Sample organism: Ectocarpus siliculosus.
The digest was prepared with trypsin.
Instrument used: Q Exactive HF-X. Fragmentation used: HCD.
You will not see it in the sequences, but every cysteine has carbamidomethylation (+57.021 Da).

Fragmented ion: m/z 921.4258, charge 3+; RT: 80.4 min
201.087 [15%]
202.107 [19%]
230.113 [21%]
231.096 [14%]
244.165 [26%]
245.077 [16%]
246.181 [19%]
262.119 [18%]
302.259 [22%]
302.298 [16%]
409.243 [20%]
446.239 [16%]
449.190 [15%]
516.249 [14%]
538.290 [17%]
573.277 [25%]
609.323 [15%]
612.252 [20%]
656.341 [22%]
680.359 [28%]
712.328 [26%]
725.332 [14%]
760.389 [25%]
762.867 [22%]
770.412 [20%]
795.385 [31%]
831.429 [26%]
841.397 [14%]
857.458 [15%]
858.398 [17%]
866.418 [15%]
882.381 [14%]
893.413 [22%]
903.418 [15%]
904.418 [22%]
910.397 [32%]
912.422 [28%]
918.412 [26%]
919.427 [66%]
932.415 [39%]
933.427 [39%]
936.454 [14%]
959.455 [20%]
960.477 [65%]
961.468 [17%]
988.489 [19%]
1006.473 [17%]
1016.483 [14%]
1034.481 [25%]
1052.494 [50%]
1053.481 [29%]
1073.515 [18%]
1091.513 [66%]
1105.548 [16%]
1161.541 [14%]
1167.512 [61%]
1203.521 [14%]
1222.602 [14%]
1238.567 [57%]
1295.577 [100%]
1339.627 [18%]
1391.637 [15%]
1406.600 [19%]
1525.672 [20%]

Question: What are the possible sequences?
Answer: FGGALDKAAEMFTQGADEGADAAEYVK
How sure: near certain, 99%

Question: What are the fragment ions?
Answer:
int AE: 201.087
int TQ: 230.113
int DE: 245.077
y2: 246.181
b3: 262.119
y3: 409.243
b5: 446.239
y4: 538.290
y5: 609.323
y6: 680.359
y14²⁺: 712.328
b14-H2O²⁺: 725.332
b8: 760.389
b15²⁺: 762.867
y7: 795.385
b9: 831.429
y8: 866.418
b10: 960.477
y10-H2O: 1034.481
y10: 1052.494
b11-H2O: 1073.515
b11: 1091.513
y11: 1167.512
b12: 1238.567
y13: 1295.577
b13: 1339.627
y14-NH3: 1406.600

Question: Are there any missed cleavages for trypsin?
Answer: 1 missed: after K7.

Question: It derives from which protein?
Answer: ATP-citrate synthase (Esi_0175_0014, D7FN48), residues 936 to 962.

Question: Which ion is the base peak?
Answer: m/z 1295.577: y13, the last 13 residues (GADEGADAAEYVK), charge 1+.